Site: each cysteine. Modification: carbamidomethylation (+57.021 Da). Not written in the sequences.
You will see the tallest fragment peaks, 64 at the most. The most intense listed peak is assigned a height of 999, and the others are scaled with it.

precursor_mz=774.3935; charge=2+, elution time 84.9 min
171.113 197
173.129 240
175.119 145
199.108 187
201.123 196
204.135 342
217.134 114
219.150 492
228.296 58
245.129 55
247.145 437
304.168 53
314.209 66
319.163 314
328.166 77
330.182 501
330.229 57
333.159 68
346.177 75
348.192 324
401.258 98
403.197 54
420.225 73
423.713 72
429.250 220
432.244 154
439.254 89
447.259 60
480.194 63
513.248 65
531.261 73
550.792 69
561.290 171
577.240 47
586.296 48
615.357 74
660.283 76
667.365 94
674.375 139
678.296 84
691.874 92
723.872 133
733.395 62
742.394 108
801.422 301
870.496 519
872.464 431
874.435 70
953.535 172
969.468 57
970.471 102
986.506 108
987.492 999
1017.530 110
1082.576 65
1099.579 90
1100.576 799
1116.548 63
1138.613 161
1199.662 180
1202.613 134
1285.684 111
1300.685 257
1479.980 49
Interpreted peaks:
204.135,y2+
319.163,y3+
432.244,y4+
561.290,y5+
674.375,y6+
870.496,y8+
1017.530,y9+
1202.613,y11+
723.872,y13++
199.108,b2+
346.177,b3+
403.197,b4+
531.261,b5+
678.296,b6+
987.492,b9+
1116.548,b10+
953.535,y9-CH4SO+
1138.613,y11-CH4SO+
1285.684,y12-CH4SO+
691.874,y13-CH4SO++
328.166,b3-H2O+
513.248,b5-H2O+
660.283,b6-H2O+
970.471,b9-NH3+
171.113,a2+
742.394,precursor-CH4SO++
333.159,int(FGQ)
439.254,int(PVLE)
480.194,int(FGQM(ox))
667.365,int(PVLEID)
Match: TPFGQM(ox)PVLEIDGK
Match confidence: 99%
Mods: oxidation on M6 | Calculated monoisotopic mass: 1546.7701 Da | Mass error: +1.5 ppm | Cleavages seen: 11 of 13 | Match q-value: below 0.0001 | From protein: glutathione transferase (GST sigma, Q5CCJ4) | Taxon: Bombyx mori
Apparently also in the isolation window: FVTVLNAGENNIVR, charge 2, m/z 773.42; its peaks: y1+ 175.119, b2+ 247.145, b3+ 348.192, b4+ 447.259, y5+ 615.357, y7+ 801.422, y8+ 872.464, y9+ 986.506

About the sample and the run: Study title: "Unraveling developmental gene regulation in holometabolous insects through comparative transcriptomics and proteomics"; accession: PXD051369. The sample is from Bombyx mori. Conditions of this sample: material: whole animal; time: pupa, day 3 post-pupation; stage: pupa. The peptides come from proteins digested with trypsin. The fragmentation method was HCD, and the measurements were made on Orbitrap Exploris 480.